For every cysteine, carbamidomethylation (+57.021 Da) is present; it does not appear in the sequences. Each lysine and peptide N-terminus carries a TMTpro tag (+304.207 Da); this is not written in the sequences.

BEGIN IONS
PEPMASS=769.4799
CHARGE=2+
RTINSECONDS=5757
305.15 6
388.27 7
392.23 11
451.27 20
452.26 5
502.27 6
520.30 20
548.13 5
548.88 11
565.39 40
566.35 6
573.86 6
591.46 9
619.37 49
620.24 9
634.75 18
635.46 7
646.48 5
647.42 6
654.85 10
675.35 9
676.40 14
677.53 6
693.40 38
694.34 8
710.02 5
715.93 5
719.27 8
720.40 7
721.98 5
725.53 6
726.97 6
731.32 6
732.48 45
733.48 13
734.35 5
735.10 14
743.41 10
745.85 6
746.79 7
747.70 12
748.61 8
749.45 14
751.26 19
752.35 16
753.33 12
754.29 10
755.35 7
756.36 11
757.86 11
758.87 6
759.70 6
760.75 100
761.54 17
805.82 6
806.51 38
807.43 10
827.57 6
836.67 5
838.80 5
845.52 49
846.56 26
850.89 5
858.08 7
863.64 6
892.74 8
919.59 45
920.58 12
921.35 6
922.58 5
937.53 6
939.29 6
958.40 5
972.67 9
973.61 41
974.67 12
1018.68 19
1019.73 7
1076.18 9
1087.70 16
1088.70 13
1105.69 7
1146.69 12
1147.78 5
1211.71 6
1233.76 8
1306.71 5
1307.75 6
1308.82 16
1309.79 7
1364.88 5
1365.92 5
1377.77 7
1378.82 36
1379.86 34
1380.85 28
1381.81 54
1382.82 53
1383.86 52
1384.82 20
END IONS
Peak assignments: 392.23 b1, 451.27 y1, 452.26 y1 iso1, 502.27 b2-H2O, 520.30 b2, 565.39 y2, 566.35 y2 iso1, 573.86 y7^2, 591.46 a3, 619.37 b3, 620.24 b3 iso1, 675.35 y3-H2O, 676.40 y3-NH3, 677.53 y3-NH3 iso1, 693.40 y3, 694.34 y3 iso1, 732.48 b4, 733.48 b4 iso1, 760.75 precursor-H2O^2, 806.51 y4, 807.43 y4 iso1, 827.57 b5-H2O, 845.52 b5, 846.56 b5 iso1, 919.59 y5, 920.58 y5 iso1, 973.61 b6, 974.67 b6 iso1, 1018.68 y6, 1019.73 y6 iso1, 1087.70 b7, 1088.70 b7 iso1, 1146.69 y7, 1147.78 y7 iso1
Sequence: SQVLLQNK
Estimated probability: 99%
Modifications: only the fixed ones
Molecular formula: C56[13C]14H122N14[15N]4O19
Mass error: -2.1 ppm
Share of listed intensity explained: 49%
Bond coverage: 7 of 7
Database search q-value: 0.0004
Protein match: PMS1 protein homolog 1 (PMS1, P54277)
Location: 315-322
Species: Homo sapiens
Order not shown by the fragments: none

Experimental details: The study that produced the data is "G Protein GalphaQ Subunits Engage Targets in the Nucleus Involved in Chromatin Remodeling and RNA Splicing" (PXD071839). Biological source: Homo sapiens. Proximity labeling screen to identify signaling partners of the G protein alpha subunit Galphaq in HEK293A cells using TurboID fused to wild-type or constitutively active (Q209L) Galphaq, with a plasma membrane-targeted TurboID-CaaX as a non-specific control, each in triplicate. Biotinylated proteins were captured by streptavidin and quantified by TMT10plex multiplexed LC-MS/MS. Experimental condition: strain: HEK293A; material: cells; extract: streptavidin pulldown of biotinylated proteins; multiplexed conditions: Galphaq(Q209L)-TurboID, Galphaq(wild type)-TurboID, TurboID-CaaX control. Proteolytic enzyme: trypsin. Fragmentation was carried out by CID, with Orbitrap Fusion as the instrument. MS2 resolution: low (0.5 m/z tolerance).